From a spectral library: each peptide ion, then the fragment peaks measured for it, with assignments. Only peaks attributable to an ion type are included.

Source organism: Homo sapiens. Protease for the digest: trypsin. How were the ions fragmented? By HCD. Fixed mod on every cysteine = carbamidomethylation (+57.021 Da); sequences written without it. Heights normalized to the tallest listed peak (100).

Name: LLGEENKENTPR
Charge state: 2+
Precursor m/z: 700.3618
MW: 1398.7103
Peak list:
    {1173.5507, 100} <y10>
    {199.1806, 91} <a2>
    {616.3052, 71} <y5>
    {587.2792, 66} <y10 2+>
    {487.2626, 64} <y4>
    {858.4437, 55} <y7>
    {987.4847, 54} <y8>
    {272.1720, 47} <y2>
    {643.8209, 40} <y11 2+>
    {744.4012, 39} <y6>
    {227.1755, 29} <b2>
    {373.2191, 22} <y3>
    {691.8550, 22} <precursor-NH3 2+>
    {1156.5298, 20} <y10-NH3>
    {284.1970, 19} <b3>
    {187.0714, 16} <internal-GE>
    {255.1456, 14} <y2-NH3>
    {485.2428, 14} <y8-H2O 2+>
    {175.1191, 14} <y1>
    {578.7670, 13} <y10-NH3 2+>
    {841.4190, 11} <y7-NH3>
    {578.2742, 11} <y10-H2O 2+>
    {970.4670, 11} <y8-NH3>
    {316.1134, 11} <internal-GEE>
    {691.3589, 10} <precursor-H2O 2+>
    {1116.5336, 10} <y9>
    {300.1557, 10} <internal-LGE>
    {598.2924, 10} <y5-H2O>
    {969.4774, 9} <y8-H2O>
    {429.7248, 8} <y7 2+>
    {429.1978, 8} <internal-LGEE>
    {1155.5422, 8} <y10-H2O>
    {470.2368, 8} <y4-NH3>
    {913.4567, 7} <b8>
    {635.3123, 6} <y11-NH3 2+>
    {159.0765, 6} <internal-GE-CO>
    {469.2551, 6} <y4-H2O>
    {244.0936, 5} <internal-EN>
    {895.4520, 5} <b8-H2O>
    {494.2500, 5} <y8 2+>
    {549.7657, 5} <y9-H2O 2+>
    {259.0928, 5} <internal-EE>
Estimated confidence: 99%

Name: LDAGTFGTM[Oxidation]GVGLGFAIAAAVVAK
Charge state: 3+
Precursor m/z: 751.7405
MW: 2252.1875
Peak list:
    {629.4008, 100} <y7>
    {742.4852, 70} <y8>
    {120.0816, 68} <Imm-F>
    {813.5237, 64} <y9>
    {1017.6147, 54} <y11>
    {558.3638, 51} <y6>
    {317.2197, 25} <y3>
    {487.3262, 23} <y5>
    {1123.5133, 22} <b12>
    {960.5935, 20} <y10>
    {1187.7206, 20} <y13>
    {416.2889, 19} <y4>
    {229.1194, 16} <b2>
    {313.1888, 16} <internal-AAAV>
    {1105.5042, 16} <b12-H2O>
    {1293.6208, 16} <b14>
    {218.1510, 15} <y2>
    {276.1362, 13} <internal-GFA>
    {1275.6075, 13} <b14-H2O>
    {177.1029, 13} <internal-FG-CO>
    {1048.4800, 12} <b11-H2O>
    {1066.4956, 11} <b11>
    {205.0981, 11} <internal-FG>
    {157.1341, 10} <internal-AI-CO>
    {440.2162, 10} <b5-H2O>
    {458.2263, 10} <b5>
    {605.2950, 9} <b6>
    {967.4220, 9} <b10>
    {171.1137, 9} <internal-GL>
    {587.2861, 9} <b6-H2O>
    {143.1185, 8} <internal-GL-CO>
    {147.1135, 8} <y1>
    {214.1194, 8} <internal-GVG>
    {228.1355, 7} <internal-GLG>
    {185.1295, 7} <internal-AI>
    {129.1028, 7} <y1-H2O>
    {949.4116, 7} <b10-H2O>
    {201.1246, 6} <a2>
    {219.1136, 6} <internal-FA>
    {341.2204, 6} <internal-AAVV>
    {327.2036, 6} <internal-GVGL>
    {1511.7281, 6} <b16>
    {242.1512, 6} <internal-AAV>
    {892.3874, 5} <b9-H2O>
    {300.1572, 5} <b3>
    {357.1787, 5} <b4>
    {256.1663, 5} <internal-AIA>
Estimated confidence: 99%

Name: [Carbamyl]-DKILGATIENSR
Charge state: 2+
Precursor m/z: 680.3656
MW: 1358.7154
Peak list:
    {960.5110, 100} <y9>
    {847.4269, 98} <y8>
    {400.2196, 33} <b3>
    {382.2088, 31} <b3-H2O>
    {269.1247, 24} <b2-H2O>
    {1073.5950, 24} <y10>
    {287.1346, 22} <b2>
    {175.1192, 21} <y1>
    {719.3678, 20} <y6>
    {790.4034, 15} <y7>
    {376.1940, 13} <y3>
    {372.2257, 9} <a3>
    {187.1440, 9} <internal-TI-CO>
    {270.1063, 8} <b2-NH3>
    {505.2377, 7} <y4>
    {618.3201, 7} <y5>
    {942.4968, 6} <y9-H2O>
    {513.3022, 6} <b4>
    {359.1677, 6} <y3-NH3>
    {830.4016, 5} <y8-NH3>
    {485.3067, 4} <a4>
    {215.1395, 4} <internal-TI>
    {829.4134, 4} <y8-H2O>
    {158.0931, 3} <y1-NH3>
    {343.1966, 3} <internal-LGAT>
    {262.1512, 3} <y2>
    {488.2092, 3} <y4-NH3>
    {230.1148, 3} <internal-GAT>
Estimated confidence: 99%

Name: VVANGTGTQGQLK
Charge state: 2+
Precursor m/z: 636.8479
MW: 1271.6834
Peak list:
    {1074.5522, 100} <y11>
    {731.4012, 45} <y7>
    {199.1442, 45} <b2>
    {889.4795, 40} <y9>
    {1003.5110, 34} <y10>
    {1057.5261, 24} <y11-NH3>
    {445.2761, 20} <y4>
    {1056.5339, 17} <y11-H2O>
    {832.4493, 14} <y8>
    {260.1950, 7} <y2>
    {528.7740, 6} <y11-H2O 2+>
    {573.3364, 6} <y5>
    {986.4859, 6} <y10-NH3>
    {628.3320, 6} <precursor-NH3 2+>
    {270.1798, 6} <b3>
    {674.3736, 5} <y6>
    {493.2498, 5} <y10-H2O 2+>
    {186.0876, 5} <internal-AN>
Estimated confidence: 99%

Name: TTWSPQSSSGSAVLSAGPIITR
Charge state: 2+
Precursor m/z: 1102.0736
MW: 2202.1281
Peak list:
    {864.4681, 100} <y18 2+>
    {927.5618, 82} <y9>
    {656.4103, 65} <y6>
    {727.4409, 51} <y7>
    {814.4775, 50} <y8>
    {1502.8098, 46} <y16>
    {1328.7505, 42} <y14>
    {1241.7354, 37} <y13>
    {1727.9257, 36} <y18>
    {159.0915, 34} <Imm-W>
    {1026.6163, 34} <y10>
    {226.1182, 32} <internal-PQ>
    {371.1715, 17} <b3-H2O>
    {1814.9148, 14} <b19>
    {276.1662, 14} <y2>
    {1097.6519, 13} <y11>
    {599.3845, 13} <y5>
    {175.1186, 13} <y1>
    {992.5092, 12} <y20-NH3 2+>
    {1415.7894, 12} <y15>
    {389.1809, 9} <b3>
Estimated confidence: 99%